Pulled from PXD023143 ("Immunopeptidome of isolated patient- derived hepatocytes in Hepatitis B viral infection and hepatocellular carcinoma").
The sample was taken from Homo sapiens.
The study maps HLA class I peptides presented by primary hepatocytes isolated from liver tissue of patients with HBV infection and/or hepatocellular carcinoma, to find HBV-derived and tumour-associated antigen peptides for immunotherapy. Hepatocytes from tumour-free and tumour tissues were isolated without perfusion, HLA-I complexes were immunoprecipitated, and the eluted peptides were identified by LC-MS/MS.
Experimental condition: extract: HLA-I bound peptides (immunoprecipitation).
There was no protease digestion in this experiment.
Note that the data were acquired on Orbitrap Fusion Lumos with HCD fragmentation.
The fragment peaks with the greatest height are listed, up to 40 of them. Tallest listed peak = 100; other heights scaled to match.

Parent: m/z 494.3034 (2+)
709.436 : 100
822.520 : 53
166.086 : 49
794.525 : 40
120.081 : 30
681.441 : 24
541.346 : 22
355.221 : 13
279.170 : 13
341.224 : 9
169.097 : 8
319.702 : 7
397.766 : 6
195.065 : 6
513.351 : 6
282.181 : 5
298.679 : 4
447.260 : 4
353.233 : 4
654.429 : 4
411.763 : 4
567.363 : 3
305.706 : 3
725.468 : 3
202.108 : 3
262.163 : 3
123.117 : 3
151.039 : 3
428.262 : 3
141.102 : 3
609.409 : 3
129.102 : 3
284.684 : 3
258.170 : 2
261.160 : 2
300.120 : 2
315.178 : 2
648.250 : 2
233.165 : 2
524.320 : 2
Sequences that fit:
* GTRLLPALF (0.99)
Chemical formula: C47H78N12O11 | Bond coverage: 6 of 8 | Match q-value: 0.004 | Source protein: Apolipoprotein C-II (APOC2, P02655) | Location: 2-10 | Species: Homo sapiens | Residues the ladder does not order: G1-R3
Interpreted peaks: 120.08 [imm F], 141.10 [internal-PA-28], 166.09 [y1], 169.10 [internal-PA], 261.16 [y2-18], 279.17 [y2], 282.18 [internal-LPA], 315.18 [b3], 319.70 [b6(2+)], 355.22 [b7(2+)], 411.76 [b8(2+)], 428.26 [b4], 447.26 [y4], 513.35 [a5], 524.32 [b5-17], 541.35 [b5], 681.44 [a7], 709.44 [b7], 794.53 [a8], 822.52 [b8]